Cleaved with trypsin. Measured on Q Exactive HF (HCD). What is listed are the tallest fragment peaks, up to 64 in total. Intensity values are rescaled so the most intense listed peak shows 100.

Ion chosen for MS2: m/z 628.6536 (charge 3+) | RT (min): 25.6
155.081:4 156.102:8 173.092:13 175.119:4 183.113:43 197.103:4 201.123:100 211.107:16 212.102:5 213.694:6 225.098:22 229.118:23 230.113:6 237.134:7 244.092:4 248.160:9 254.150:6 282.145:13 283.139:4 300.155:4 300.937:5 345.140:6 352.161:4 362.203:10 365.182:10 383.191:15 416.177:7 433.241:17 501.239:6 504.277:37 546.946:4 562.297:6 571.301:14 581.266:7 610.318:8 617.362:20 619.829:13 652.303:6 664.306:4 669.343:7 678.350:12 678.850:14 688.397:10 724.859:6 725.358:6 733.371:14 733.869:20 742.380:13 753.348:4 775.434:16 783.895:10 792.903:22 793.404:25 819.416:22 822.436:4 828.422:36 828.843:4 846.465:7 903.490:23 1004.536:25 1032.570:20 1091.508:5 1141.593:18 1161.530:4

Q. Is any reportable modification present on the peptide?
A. Modifications to report: none.

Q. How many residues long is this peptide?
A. 19 residues long.

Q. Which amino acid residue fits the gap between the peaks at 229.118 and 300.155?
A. Here the gap is 71.037, a match for alanine (A) with its residue mass of 71.037.

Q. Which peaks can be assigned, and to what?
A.
* 201.123 = a2+
* 504.277 = y5+
* 828.422 = y17++
* 793.404 = y16++ iso1
* 1004.536 = y11+
* 229.118 = b2+
* 903.490 = y10+
* 819.416 = y17-H2O++
* 792.903 = y16++
* 617.362 = y6+
* 733.869 = y15-NH3++
* 1141.593 = y12+
* 433.241 = y4+
* 775.434 = y8+
* 211.107 = b2-H2O+
* 383.191 = b4-H2O+
* 571.301 = y12++
* 678.850 = y14++ iso1
* 733.371 = y15-H2O++
* 742.380 = y15++
* 282.145 = b3-H2O+
* 173.092 = y3-NH3++
* 678.350 = y14++
* 362.203 = y3+
* 688.397 = y7+
* 783.895 = y16-H2O++
* 248.160 = y2+
* 669.343 = y14-H2O++
* 846.465 = y9+
* 416.177 = internal ATQD
* 237.134 = internal VH
* 230.113 = internal TQ
* 562.297 = y12-H2O++
* 345.140 = internal TQD
* 212.102 = internal TQ-H2O
* 1091.508 = b11-H2O+
* 244.092 = internal QD
* 300.155 = b3+
* 352.161 = internal DVH

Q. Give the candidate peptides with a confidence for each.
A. EVATQDVHTGASALAANTK
Match confidence: very strong